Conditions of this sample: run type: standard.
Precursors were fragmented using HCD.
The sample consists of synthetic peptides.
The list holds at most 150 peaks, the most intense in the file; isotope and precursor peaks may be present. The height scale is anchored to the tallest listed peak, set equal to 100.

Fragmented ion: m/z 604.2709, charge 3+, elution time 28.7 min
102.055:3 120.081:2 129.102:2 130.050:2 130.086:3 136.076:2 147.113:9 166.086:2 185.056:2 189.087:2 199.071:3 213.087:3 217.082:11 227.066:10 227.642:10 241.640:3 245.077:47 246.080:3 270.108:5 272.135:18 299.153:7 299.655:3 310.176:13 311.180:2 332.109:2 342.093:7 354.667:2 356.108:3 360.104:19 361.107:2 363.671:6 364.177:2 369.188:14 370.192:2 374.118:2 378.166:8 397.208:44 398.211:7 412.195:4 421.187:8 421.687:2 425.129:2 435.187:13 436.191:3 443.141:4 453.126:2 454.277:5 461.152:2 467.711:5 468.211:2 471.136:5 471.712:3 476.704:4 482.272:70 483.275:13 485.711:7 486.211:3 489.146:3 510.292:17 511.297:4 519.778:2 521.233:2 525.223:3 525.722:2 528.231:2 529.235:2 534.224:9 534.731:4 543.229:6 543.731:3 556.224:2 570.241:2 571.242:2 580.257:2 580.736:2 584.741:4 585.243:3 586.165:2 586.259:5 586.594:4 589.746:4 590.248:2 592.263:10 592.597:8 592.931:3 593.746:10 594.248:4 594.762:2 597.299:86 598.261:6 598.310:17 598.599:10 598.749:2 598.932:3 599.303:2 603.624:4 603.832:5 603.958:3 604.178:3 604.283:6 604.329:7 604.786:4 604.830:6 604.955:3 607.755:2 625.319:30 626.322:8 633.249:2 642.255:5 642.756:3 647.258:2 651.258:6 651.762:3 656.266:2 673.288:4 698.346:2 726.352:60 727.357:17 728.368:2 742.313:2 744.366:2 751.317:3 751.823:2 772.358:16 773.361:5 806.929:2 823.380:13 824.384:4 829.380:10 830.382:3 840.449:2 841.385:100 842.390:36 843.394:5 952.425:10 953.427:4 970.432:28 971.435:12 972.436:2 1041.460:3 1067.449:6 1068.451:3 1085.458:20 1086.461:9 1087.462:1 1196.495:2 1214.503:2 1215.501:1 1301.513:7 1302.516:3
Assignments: [(597.299, "b5+"), (482.272, "b4+"), (245.077, "internal DE"), (397.208, "y3+"), (625.319, "y5+"), (970.432, "y8+"), (360.104, "internal DED"), (272.135, "b2+"), (510.292, "y4+"), (369.188, "b3+"), (310.176, "y2+"), (483.275, "b4+ 13C"), (823.380, "y7-H2O+"), (971.435, "y8+ 13C"), (217.082, "internal DT"), (227.066, "internal DE-H2O"), (598.599, "precursor-NH3+++"), (593.746, "b10++"), (952.425, "y8-H2O+"), (147.113, "y1+"), (626.322, "y5+ 13C"), (421.187, "b7++"), (398.211, "y3+ 13C"), (299.153, "b5++"), (1301.513, "b11+"), (485.711, "b8++"), (342.093, "internal DED-H2O"), (598.261, "precursor-H2O+++"), (651.258, "b11++"), (1067.449, "y9-H2O+"), (363.671, "b6++"), (454.277, "a4+"), (642.255, "b11-H2O++"), (412.195, "y7-H2O++"), (824.384, "y7-H2O+ 13C"), (953.427, "y8-H2O+ 13C"), (594.248, "b10++ 13C"), (476.704, "b8-H2O++"), (584.741, "b10-H2O++"), (511.297, "y4+ 13C"), (651.762, "b11++ 13C"), (356.108, "internal EDE-H2O"), (102.055, "imm. E"), (598.932, "precursor-NH3+++ 13C"), (241.640, "b4++"), (489.146, "internal DEDE"), (486.211, "b8++ 13C"), (1068.451, "y9-H2O+ 13C"), (1302.516, "b11+ 13C"), (642.756, "b11-H2O++ 13C"), (751.317, "b13++"), (246.080, "internal DE 13C"), (199.071, "internal DT-H2O"), (130.086, "y1-NH3+"), (299.655, "b5++ 13C"), (585.243, "b10-H2O++ 13C"), (213.087, "internal DP"), (570.241, "internal PLDED"), (370.192, "b3+ 13C"), (1214.503, "y10+"), (354.667, "b6-H2O++"), (136.076, "imm. Y"), (374.118, "internal EDE"), (129.102, "y1-H2O+"), (656.266, "y11-H2O++"), (421.687, "b7++ 13C"), (742.313, "b13-H2O++"), (751.823, "b13++ 13C"), (332.109, "internal DTD"), (571.242, "internal PLDED 13C"), (361.107, "internal DED 13C"), (598.749, "y10-H2O++"), (1196.495, "y10-H2O+"), (972.436, "y8+ 13C2"), (189.087, "internal DT-CO"), (461.152, "internal DEDT"), (607.755, "y10++"), (311.180, "y2+ 13C"), (1215.501, "y10+ 13C")]
Possible peptides:
- RDPLDEDEDTDISYK [99%]
Modified residues: none; Formula: C75H115N19O33; Mass error: +0.2 ppm; Explained intensity: 57%; Cleavages seen: 12 of 14; Stretches of unproven order: R1-D2, D9-T10